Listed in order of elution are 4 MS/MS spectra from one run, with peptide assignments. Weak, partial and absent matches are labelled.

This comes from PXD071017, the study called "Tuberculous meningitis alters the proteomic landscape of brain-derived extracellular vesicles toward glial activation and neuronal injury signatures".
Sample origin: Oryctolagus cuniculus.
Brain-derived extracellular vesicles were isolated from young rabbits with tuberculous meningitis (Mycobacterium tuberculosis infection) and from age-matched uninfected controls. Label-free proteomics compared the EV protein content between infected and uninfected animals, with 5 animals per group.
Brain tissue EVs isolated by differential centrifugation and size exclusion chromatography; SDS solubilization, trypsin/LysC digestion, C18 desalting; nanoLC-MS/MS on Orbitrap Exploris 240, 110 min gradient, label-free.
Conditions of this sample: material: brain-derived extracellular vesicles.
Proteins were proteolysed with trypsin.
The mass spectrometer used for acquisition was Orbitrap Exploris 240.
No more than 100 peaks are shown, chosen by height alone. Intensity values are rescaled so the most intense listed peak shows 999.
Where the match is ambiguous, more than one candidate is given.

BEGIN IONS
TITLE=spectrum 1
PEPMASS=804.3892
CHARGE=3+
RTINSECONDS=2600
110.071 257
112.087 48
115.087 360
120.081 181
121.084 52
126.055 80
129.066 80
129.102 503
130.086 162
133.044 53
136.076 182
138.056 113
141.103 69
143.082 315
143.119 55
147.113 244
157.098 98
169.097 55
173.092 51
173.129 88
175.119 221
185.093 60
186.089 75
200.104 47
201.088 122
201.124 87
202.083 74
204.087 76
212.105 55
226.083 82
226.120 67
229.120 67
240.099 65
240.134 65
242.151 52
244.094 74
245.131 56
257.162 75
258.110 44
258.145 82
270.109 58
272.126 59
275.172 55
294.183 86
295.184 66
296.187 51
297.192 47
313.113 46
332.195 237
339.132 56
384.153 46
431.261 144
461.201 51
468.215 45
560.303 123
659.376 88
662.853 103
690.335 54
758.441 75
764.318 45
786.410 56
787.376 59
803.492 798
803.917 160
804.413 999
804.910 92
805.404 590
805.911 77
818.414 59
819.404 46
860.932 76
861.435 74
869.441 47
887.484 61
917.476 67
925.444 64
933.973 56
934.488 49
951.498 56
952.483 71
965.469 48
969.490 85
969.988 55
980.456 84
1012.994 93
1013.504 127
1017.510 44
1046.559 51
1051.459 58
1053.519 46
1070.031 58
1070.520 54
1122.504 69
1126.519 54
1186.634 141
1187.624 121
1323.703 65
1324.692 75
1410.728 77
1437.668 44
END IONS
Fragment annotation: no ion series assigned
Interpretation: none found

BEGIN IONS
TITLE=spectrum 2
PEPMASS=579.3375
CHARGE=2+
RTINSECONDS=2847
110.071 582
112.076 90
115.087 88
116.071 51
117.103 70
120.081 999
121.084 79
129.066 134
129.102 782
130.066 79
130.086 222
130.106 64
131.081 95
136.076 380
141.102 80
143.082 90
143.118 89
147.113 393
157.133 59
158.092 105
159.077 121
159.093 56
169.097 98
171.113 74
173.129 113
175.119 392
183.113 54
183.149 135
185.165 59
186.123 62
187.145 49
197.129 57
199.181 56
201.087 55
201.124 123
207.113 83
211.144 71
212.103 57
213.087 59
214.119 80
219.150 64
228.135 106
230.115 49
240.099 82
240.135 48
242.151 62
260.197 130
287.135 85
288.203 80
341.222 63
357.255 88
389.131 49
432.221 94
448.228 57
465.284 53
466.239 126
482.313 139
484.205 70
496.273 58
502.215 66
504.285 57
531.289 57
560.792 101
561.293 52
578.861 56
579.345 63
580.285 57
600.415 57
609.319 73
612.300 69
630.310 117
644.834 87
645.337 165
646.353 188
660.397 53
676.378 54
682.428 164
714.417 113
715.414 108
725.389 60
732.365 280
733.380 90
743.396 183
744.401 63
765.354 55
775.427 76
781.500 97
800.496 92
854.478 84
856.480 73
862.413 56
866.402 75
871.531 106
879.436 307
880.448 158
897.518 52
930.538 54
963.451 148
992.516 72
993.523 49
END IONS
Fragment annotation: y1 +K at 147.11, y2 +L at 260.20, y3 +P at 357.26, y8 at 930.54, b2 +VQ at 228.14, y1-H2O at 129.10, y1-NH3 at 130.09, immonium F at 120.08, immonium F iso1 at 121.08, y1-H2O iso1 at 130.11
Interpretation: VQFNQIAPLK, favoured
Further peaks fit a co-eluting peptide: KIDGDTIIFSNVQER, 3+, precursor 578.97. Ions: y1 at 175.12, y3 at 432.22, y4 at 531.29, b6 at 630.31, y5 at 645.34, y6 at 732.37, b7 at 743.40, b8 at 856.48, y7 at 879.44, y8 at 992.52

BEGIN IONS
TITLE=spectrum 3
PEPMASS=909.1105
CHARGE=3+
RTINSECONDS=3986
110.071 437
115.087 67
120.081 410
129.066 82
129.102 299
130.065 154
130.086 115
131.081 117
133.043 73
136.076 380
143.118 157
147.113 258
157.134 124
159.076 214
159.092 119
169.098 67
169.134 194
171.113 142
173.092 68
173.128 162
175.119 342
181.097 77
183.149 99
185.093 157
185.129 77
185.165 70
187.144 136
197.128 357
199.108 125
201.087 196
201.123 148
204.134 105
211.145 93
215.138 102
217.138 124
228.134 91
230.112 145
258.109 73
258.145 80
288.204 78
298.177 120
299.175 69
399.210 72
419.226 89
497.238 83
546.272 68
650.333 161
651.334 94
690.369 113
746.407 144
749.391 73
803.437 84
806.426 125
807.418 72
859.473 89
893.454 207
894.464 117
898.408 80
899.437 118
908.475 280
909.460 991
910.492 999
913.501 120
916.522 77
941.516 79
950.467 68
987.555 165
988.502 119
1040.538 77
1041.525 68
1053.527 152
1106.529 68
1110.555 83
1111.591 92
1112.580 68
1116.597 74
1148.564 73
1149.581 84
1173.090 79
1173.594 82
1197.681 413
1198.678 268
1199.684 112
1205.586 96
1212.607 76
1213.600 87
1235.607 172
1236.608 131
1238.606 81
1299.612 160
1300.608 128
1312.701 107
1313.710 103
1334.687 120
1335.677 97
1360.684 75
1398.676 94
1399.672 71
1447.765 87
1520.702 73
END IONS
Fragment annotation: no ion series assigned
Interpretation: none found

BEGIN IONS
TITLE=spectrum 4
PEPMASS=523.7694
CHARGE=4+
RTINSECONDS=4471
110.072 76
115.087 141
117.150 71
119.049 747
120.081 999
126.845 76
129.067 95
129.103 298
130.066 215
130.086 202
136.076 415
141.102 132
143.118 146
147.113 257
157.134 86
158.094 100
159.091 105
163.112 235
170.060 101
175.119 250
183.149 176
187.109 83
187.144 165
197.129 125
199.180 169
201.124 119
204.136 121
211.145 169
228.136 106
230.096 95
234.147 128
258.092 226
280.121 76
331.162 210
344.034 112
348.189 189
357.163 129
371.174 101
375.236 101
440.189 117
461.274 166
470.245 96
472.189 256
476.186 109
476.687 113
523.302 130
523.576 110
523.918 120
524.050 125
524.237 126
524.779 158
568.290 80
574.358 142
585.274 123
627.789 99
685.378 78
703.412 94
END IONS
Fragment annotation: y1 +K at 147.11, y2 +S at 234.15, y4 +NI at 461.27, b2++ +KK at 129.10, y1-NH3 at 130.09
Interpretation: KKPGMTMC(+57.02)C(+57.02)AKLPQNISK, uncertain; LPPRSEDIYVDPAAYVMR, outside chance